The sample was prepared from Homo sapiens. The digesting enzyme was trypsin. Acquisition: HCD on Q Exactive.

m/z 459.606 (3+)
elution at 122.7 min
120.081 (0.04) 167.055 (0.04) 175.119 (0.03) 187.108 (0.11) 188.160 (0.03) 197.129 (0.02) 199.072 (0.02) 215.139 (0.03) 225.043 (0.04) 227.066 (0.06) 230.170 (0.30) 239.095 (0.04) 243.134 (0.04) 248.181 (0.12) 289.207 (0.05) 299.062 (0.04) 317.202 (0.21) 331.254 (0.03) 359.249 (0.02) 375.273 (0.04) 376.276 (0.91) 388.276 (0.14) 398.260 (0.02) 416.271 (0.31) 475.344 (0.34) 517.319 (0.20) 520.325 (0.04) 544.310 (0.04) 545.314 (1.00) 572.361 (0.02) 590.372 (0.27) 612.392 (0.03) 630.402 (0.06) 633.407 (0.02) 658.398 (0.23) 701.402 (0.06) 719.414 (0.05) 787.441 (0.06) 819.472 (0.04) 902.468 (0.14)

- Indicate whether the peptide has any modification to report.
  Yes, namely a TMT 6/10/11-plex tag on the N-terminus and a TMT 6/10/11-plex tag on K8.

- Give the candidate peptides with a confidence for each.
  [+229.1629]-SVELEDVK[+229.1629]
Estimated confidence: 0.99
Lower-ranked matches: n/a

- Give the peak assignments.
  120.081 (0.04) [?] 167.055 (0.04) [?] 175.119 (0.03) [?] 187.108 (0.11) [?] 188.160 (0.03) [?] 197.129 (0.02) [?] 199.072 (0.02) [?] 215.139 (0.03) [int(EL-CO)] 225.043 (0.04) [?] 227.066 (0.06) [?] 230.170 (0.30) [tag ion] 239.095 (0.04) [?] 243.134 (0.04) [int(EL)] 248.181 (0.12) [?] 289.207 (0.05) [a1] 299.062 (0.04) [?] 317.202 (0.21) [b1] 331.254 (0.03) [?] 359.249 (0.02) [y1-NH3] 375.273 (0.04) [?] 376.276 (0.91) [y1] 388.276 (0.14) [a2] 398.260 (0.02) [b2-H2O] 416.271 (0.31) [b2] 475.344 (0.34) [y2] 517.319 (0.20) [a3] 520.325 (0.04) [?] 544.310 (0.04) [?] 545.314 (1.00) [b3] 572.361 (0.02) [y3-H2O] 590.372 (0.27) [y3] 612.392 (0.03) [?] 630.402 (0.06) [a4] 633.407 (0.02) [?] 658.398 (0.23) [b4] 701.402 (0.06) [y4-H2O] 719.414 (0.05) [y4] 787.441 (0.06) [b5] 819.472 (0.04) [?] 902.468 (0.14) [b6]